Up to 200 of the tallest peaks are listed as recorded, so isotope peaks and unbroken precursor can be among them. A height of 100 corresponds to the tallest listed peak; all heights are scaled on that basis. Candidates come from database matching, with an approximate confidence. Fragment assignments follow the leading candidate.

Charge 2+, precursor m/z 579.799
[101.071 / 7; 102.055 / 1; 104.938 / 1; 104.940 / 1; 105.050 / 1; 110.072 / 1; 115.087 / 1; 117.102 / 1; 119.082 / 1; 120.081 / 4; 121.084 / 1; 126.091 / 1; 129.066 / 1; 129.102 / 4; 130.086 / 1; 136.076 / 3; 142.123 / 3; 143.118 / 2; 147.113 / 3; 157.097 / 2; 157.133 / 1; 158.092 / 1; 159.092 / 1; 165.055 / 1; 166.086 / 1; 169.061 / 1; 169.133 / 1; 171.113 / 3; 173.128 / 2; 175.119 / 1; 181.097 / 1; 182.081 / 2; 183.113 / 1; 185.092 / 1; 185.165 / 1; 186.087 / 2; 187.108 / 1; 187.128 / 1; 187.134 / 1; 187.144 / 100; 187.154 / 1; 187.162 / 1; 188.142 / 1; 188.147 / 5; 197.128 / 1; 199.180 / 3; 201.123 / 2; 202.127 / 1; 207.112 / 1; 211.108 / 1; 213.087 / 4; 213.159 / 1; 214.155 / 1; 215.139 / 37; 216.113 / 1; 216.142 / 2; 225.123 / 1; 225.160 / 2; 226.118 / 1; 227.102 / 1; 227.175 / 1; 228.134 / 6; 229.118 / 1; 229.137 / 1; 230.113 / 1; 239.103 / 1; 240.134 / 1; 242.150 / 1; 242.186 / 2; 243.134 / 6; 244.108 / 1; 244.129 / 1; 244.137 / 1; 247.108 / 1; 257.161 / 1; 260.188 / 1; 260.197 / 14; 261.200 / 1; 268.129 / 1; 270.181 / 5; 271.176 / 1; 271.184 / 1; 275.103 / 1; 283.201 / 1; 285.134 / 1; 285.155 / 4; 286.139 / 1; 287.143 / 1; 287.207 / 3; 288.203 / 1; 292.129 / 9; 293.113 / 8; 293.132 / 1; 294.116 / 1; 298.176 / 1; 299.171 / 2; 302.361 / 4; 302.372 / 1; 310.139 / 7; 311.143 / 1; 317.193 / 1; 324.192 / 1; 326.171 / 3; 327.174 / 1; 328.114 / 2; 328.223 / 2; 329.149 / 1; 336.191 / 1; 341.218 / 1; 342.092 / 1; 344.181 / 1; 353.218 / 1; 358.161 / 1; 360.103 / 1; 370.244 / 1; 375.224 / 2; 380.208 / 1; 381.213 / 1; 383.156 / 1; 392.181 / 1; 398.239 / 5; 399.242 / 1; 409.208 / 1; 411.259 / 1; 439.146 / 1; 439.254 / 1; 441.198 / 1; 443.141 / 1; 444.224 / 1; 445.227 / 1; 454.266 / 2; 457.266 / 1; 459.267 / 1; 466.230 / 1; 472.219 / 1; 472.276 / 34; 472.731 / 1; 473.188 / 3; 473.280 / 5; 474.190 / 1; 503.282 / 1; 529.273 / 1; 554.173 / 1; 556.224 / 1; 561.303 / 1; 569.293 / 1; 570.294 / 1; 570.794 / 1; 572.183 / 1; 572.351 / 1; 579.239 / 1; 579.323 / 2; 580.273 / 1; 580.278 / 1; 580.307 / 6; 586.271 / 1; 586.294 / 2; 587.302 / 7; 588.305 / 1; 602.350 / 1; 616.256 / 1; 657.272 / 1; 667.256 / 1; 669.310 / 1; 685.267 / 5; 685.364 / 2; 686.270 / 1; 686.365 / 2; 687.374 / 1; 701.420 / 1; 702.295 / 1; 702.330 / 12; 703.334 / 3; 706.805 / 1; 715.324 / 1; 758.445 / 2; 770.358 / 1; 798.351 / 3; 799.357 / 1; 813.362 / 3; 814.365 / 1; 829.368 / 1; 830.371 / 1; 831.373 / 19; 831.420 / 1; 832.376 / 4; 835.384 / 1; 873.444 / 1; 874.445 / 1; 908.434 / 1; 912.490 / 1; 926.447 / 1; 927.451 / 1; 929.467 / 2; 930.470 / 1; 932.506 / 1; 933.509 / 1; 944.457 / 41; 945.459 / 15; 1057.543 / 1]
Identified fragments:
147.113,y1+
260.197,y2+
375.224,y3+
472.276,y4+
587.302,y5+
702.330,y6+
831.373,y7+
944.457,y8+
472.731,y8++
1057.543,y9+
529.273,y9++
215.139,b2+
328.223,b3+
457.266,b4+
129.102,y1-H2O+
130.086,y1-NH3+
242.186,y2-H2O+
454.266,y4-H2O+
569.293,y5-H2O+
813.362,y7-H2O+
926.447,y8-H2O+
197.128,b2-H2O+
439.254,b4-H2O+
669.310,b6-H2O+
187.144,a2+
185.092,DP-CO internal
199.180,II-CO internal
201.123,DL-CO internal
213.087,DP internal
225.123,IE-H2O internal
227.175,II internal
229.118,DL internal
243.134,IE internal
326.171,PDL internal
328.114,DDP internal
342.092,EDD-H2O internal
358.161,IED internal
360.103,EDD internal
441.198,DPDL internal
443.141,DDPD internal
473.188,IEDD internal
102.055,imm E
202.127,DL-CO internal isotope
216.142,b2+ isotope
244.137,IE internal isotope
261.200,y2+ isotope
327.174,PDL internal isotope
473.280,y4+ isotope
474.190,IEDD internal isotope
588.305,y5+ isotope
703.334,y6+ isotope
814.365,y7-H2O+ isotope
832.376,y7+ isotope
927.451,y8-H2O+ isotope
945.459,y8+ isotope
Hits:
  TIIEDDPDLK (99%)
Mods: none
Chemical formula: C50H83N11O20
Calculated monoisotopic mass: 1157.5816 Da
Backbone bonds with an ion: 9 of 9
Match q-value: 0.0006
Neutral mass: 1157.583 Da
Order not shown by the fragments: none

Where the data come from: The biological source of the sample is Legionella pneumophila. The protein sample was treated with trypsin for digestion. Mass spectrometer: Q Exactive. Fragmentation method: HCD.